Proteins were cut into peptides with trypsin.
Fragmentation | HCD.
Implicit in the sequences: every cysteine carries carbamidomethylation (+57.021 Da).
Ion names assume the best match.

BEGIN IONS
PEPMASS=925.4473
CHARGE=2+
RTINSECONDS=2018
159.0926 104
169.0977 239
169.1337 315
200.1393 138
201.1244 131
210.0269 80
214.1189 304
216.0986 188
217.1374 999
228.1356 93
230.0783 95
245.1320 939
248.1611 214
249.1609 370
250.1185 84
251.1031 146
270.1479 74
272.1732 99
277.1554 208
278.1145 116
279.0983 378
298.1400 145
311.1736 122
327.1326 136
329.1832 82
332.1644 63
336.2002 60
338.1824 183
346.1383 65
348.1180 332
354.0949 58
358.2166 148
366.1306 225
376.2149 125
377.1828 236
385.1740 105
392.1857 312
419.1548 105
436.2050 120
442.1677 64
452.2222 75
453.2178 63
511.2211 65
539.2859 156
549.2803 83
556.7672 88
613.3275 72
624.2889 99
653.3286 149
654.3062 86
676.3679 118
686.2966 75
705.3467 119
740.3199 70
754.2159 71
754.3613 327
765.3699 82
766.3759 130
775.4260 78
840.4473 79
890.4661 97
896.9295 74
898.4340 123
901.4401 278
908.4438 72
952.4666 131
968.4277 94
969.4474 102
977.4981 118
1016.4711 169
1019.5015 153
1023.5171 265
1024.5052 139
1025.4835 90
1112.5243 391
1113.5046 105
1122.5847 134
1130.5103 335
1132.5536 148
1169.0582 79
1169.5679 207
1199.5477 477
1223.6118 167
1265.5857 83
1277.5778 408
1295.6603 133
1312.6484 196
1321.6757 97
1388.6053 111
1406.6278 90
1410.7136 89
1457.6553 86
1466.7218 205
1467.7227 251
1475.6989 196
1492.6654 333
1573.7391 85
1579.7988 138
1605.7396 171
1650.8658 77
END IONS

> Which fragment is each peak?
248.1611 → y2 +TK
376.2149 → y3 +Q
539.2859 → y4 +Y
653.3286 → y5 +N
754.3613 → y6 +T
901.4401 → y7 +F
1016.4711 → y8 +D
1130.5103 → y9 +N
1277.5778 → y10 +F
1492.6654 → y12 +SQ
1605.7396 → y13 +L
245.1320 → b2 +IM
358.2166 → b3 +L
1113.5046 → y9-NH3
1388.6053 → y11-NH3
1457.6553 → b12-NH3
217.1374 → a2
311.1736 → int LSQ-H2O
329.1832 → int LSQ
332.1644 → int MLS

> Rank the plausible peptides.
* IMLSQFNDFTNYQTK: 99%

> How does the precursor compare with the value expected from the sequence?
The m/z calculates to 925.4431, so the error is +4.5 ppm.

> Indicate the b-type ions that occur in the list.
b2 and b3.

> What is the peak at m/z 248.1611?
The ion y2 accounts for m/z 248.1611: the last 2 residues (TK), charge 1+.

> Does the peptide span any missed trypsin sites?
No missed sites.